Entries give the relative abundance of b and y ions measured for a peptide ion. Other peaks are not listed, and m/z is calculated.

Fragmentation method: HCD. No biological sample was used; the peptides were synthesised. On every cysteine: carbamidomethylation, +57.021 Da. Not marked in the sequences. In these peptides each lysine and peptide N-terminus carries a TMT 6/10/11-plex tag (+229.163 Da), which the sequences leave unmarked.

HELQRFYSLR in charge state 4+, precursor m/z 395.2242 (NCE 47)
175.12 100 y1
184.12 35 b1²⁺
248.64 11 b2²⁺
288.20 19 y2
298.51 2 b5³⁺
305.18 3 b3²⁺
367.23 99 b1
369.21 4 b4²⁺
375.24 46 y3
421.24 3 y6²⁺
447.26 5 b5²⁺
485.27 3 y7²⁺
496.27 37 b2
538.30 24 y4
541.81 3 y8²⁺
609.36 7 b3
685.37 19 y5
737.41 2 b4

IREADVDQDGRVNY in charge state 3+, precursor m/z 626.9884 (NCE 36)
182.08 4 y1
250.18 6 b2²⁺
296.12 3 y2
314.70 6 b3²⁺
343.25 3 b1
350.22 3 b4²⁺
407.73 100 b5²⁺
457.27 5 b6²⁺
514.78 49 b7²⁺
578.81 5 b8²⁺
608.32 17 y5
636.33 17 b9²⁺
664.84 2 b10²⁺
723.34 4 y6
814.46 2 b5
851.40 7 y7
966.43 3 y8
1065.50 3 y9

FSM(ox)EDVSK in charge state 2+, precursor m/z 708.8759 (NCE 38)
376.28 46 y1
377.24 62 b1
463.31 61 y2
464.27 35 b2
562.38 100 y3
611.31 5 b3
740.35 4 b4
806.45 23 y5
855.38 17 b5
954.44 6 b6
1040.51 8 y7
1041.48 5 b7

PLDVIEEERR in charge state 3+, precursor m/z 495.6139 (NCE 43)
166.11 20 y2²⁺
175.12 47 y1
230.63 14 y3²⁺
295.16 9 y4²⁺
327.22 2 b1
331.22 6 y2
359.68 2 y5²⁺
416.22 4 y6²⁺
440.31 14 b2
460.26 4 y3
465.75 16 y7²⁺
523.27 2 y8²⁺
555.33 100 b3
579.81 2 y9²⁺
589.31 4 y4
654.40 21 b4
655.86 2 b9²⁺
718.35 4 y5
767.49 4 b5
831.43 2 y6
896.53 2 b6
1025.57 1 b7

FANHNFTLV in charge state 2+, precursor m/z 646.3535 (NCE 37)
231.17 3 y2
350.19 53 b4²⁺
377.24 4 b1
407.21 100 b5²⁺
448.28 6 b2
458.24 13 y8²⁺
480.75 22 b6²⁺
531.27 6 b7²⁺
562.32 47 b3
699.38 17 b4
813.42 5 b5

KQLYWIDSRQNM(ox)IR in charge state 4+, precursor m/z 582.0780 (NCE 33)
175.12 11 y1
288.20 2 y2
294.22 2 b1²⁺
358.25 5 b2²⁺
414.79 9 b3²⁺
460.74 89 y7²⁺
496.32 16 b4²⁺
550.32 2 b9³⁺
589.36 16 b5²⁺
631.02 2 b11³⁺
645.90 5 b6²⁺
680.04 2 b12³⁺
703.42 100 b7²⁺

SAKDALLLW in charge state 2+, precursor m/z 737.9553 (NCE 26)
205.10 4 y1
317.20 1 b1
318.18 5 y2
430.77 22 b4²⁺
431.27 11 y3
466.28 6 b5²⁺
522.83 21 b6²⁺
579.37 71 b7²⁺
635.91 100 b8²⁺
860.52 3 b4
931.56 1 b5
1044.65 4 b6
1157.73 4 b7
1158.71 4 y8
1270.81 1 b8

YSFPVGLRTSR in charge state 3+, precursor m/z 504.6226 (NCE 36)
175.12 19 y1
260.15 2 y4²⁺
262.15 4 y2
316.70 3 y5²⁺
345.21 4 y6²⁺
363.20 13 y3
393.23 10 b1
443.27 17 y8²⁺
480.27 40 b2
516.80 9 y9²⁺
519.30 1 y4
560.32 24 y10²⁺
575.33 5 b8²⁺
625.86 1 b9²⁺
627.33 100 b3
632.38 2 y5
669.37 12 b10²⁺
689.41 5 y6
724.39 2 b4
788.47 2 y7
823.46 6 b5
880.48 7 b6
885.53 9 y8
993.56 1 b7
1032.59 1 y9
1119.63 2 y10

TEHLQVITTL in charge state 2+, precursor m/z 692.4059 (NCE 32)
233.15 6 y2
334.20 2 y3
419.73 100 b5²⁺
460.26 3 b2
469.27 74 b6²⁺
525.81 11 b7²⁺
576.33 3 b8²⁺
597.32 9 b3
674.41 1 y6
710.40 9 b4
838.46 6 b5
937.53 5 b6
1050.61 2 b7

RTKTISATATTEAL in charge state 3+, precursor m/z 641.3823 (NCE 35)
132.10 76 y1
203.14 74 y2
573.37 6 b6²⁺
608.89 13 b7²⁺
659.42 54 b8²⁺
694.93 76 b9²⁺
745.46 66 b10²⁺
795.98 60 b11²⁺
860.50 100 b12²⁺
896.02 19 b13²⁺